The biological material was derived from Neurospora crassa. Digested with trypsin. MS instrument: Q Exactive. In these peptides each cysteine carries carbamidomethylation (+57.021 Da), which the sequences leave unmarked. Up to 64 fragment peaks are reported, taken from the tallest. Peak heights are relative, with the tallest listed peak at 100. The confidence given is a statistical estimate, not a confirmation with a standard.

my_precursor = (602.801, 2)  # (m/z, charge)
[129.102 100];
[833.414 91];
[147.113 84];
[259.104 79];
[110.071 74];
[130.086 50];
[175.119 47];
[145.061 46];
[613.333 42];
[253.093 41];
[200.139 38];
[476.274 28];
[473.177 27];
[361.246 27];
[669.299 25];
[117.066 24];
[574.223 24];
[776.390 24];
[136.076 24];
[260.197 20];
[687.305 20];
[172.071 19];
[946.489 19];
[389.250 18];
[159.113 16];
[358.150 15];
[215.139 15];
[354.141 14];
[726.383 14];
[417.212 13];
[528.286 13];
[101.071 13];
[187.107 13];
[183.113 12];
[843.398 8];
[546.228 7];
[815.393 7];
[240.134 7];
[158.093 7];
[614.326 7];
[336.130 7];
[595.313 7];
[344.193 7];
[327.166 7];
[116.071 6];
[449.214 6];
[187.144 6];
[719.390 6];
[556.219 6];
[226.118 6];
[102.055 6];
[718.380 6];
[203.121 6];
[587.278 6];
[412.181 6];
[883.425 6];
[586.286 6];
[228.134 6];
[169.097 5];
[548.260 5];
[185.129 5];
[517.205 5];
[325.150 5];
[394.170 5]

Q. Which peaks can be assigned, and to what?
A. immonium H = 110.071; a2 = 117.066; y1-H2O = 129.102; y1-NH3 = 130.086; immonium Y = 136.076; b2 = 145.061; y1 = 147.113; GN internal = 172.071; TL-CO internal = 187.144; NL-CO internal = 200.139; TL internal = 215.139; NL internal = 228.134; HD internal = 253.093; b3 = 259.104; y2 = 260.197; HDT-H2O internal = 336.130; HDT internal = 354.141; GYH internal = 358.150; y3 = 361.246; b5-NH3 = 412.181; y7 2+ = 417.212; GYHD internal = 473.177; y4 = 476.274; YHDT internal = 517.205; y5-H2O = 595.313; y5 = 613.333; y6 = 776.390; y7-H2O = 815.393; y7 = 833.414; y8 = 946.489

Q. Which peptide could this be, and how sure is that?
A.
1) SGNLGYHDTLK: 99%

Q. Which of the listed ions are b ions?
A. b2 and b3.